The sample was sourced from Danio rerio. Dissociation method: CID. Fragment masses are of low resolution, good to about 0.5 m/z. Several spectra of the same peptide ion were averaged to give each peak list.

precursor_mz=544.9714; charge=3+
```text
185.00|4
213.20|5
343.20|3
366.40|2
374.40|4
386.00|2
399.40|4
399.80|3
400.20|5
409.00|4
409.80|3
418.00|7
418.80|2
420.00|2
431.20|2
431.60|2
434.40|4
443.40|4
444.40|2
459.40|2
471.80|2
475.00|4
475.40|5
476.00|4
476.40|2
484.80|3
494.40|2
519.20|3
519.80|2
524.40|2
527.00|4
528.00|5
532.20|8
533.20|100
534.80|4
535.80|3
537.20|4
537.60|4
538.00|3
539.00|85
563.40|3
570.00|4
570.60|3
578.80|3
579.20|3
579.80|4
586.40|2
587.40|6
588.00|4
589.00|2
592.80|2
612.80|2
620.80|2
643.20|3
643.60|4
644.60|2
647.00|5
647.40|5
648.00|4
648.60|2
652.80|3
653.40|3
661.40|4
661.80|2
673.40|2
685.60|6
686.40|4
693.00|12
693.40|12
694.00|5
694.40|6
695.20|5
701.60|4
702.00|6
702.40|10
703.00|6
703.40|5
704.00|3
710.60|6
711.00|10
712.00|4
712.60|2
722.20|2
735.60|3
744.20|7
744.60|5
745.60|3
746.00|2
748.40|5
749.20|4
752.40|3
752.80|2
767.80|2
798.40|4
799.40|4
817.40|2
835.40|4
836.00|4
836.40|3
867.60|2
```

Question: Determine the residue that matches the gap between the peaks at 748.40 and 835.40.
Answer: The observed gap, 87.00, agrees with the residue mass of serine (S), 87.03.

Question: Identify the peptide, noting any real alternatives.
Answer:
1. VIVFPELSTNTWVK [99%]

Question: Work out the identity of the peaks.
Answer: 533.20 [y4]; 539.00 [p-H2O+++]; 711.00 [y12++]; 647.40 [y5]; 748.40 [y6]; 213.20 [b2]; 798.40 [b7]; 835.40 [y7]; 459.40 [b4]